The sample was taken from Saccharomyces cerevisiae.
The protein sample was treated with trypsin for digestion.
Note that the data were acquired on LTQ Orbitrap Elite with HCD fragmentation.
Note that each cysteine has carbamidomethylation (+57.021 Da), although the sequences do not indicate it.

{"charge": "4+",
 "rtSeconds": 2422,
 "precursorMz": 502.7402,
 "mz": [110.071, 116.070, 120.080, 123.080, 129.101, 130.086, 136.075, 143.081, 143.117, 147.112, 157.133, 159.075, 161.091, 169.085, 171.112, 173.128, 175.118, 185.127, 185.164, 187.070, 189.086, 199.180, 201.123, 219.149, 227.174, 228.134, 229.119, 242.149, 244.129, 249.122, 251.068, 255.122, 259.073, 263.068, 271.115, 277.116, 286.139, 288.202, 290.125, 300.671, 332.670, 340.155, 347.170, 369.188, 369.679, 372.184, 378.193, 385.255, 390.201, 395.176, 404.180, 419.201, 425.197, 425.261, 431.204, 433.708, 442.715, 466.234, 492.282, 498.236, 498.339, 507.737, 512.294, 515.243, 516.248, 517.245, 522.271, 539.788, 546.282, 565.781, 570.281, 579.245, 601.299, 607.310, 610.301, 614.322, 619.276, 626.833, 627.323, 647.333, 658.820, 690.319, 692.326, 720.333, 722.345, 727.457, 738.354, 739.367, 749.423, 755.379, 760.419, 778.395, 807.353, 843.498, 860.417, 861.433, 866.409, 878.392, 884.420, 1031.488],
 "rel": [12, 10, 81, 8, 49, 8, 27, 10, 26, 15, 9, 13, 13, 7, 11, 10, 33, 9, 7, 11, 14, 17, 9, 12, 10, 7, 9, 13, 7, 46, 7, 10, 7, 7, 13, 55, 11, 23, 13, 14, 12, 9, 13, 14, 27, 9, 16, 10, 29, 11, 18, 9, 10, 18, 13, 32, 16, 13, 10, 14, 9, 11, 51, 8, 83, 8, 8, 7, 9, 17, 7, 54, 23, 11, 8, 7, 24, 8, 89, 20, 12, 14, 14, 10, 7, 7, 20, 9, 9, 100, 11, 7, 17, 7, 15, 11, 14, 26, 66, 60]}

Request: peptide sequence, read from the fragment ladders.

The precursor sits at m/z 502.7402 with charge 4+, so the neutral mass is 2006.932 Da.

y series, C-terminal residue first, counted from water plus a proton (19.018):
y1 175.118: +156.100 = R
y2 288.202: +113.084 = L/I
y3 425.261: +137.059 = H
y4 512.294: +87.033 = S
y5 627.323: +115.029 = D
y6 755.379: +128.056 = Q
y7 884.420: +129.041 = E
y8 1031.488: +147.068 = F
Spacing between the final y ion and MH+: 976.45 = unidentified residues

Starting from a proton (1.007), the b series reads from the N-terminus:
b2 189.086: +188.079 = a gap, perhaps G + M, or S + T
b 579.245: +390.159 = unidentified residues
b 692.326: +113.081 = L/I
b 807.353: +115.027 = D
b 878.392: +71.039 = A

Given the precursor mass, the b ion at 878.392 and the y ion at 1031.488 break bonds that are 99.07 apart: V

That gives [188.079][390.159]LDAVFEQDSHLR; these steps do not settle the rest. Any L could be I.

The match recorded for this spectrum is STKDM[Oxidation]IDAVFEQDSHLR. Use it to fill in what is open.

Gap 188.079 -> ST (188.080)
Gap 390.159 -> KDM[Oxidation] (390.157)
Calculated mass 2006.937 Da; observed 2006.932 Da.

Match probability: 0.99
What each peak is: y1 = 175.12, y2 = 288.20, y3 = 425.26, y4 = 512.29, y5 = 627.32, y6 = 755.38, y6²⁺ = 378.19, y7 = 884.42, y7²⁺ = 442.72, y8 = 1031.49, y8²⁺ = 516.25, y9²⁺ = 565.78, y10²⁺ = 601.30, y11²⁺ = 658.82, b2 = 189.09, b5 = 579.25, b5²⁺ = 290.13, b6 = 692.33, b7 = 807.35, b7²⁺ = 404.18, b8 = 878.39, y6-NH3 = 738.35, y6-H2O²⁺ = 369.19, y6-NH3²⁺ = 369.68, y7-H2O = 866.41, y7-H2O²⁺ = 433.71, y8-NH3²⁺ = 507.74, b5-CH4SO = 515.24, b7-H2O²⁺ = 395.18, a2 = 161.09, precursor-H2O⁴⁺ = 498.24, int AV-CO = 143.12, int DA-CO = 159.08, int AV = 171.11, int DA = 187.07, int ID-CO = 201.12, int ID = 229.12, int KD = 244.13, int FE-CO = 249.12, int DM[Oxidation] = 263.07, int FE = 277.12, int DAV = 286.14, imm H = 110.07, imm F = 120.08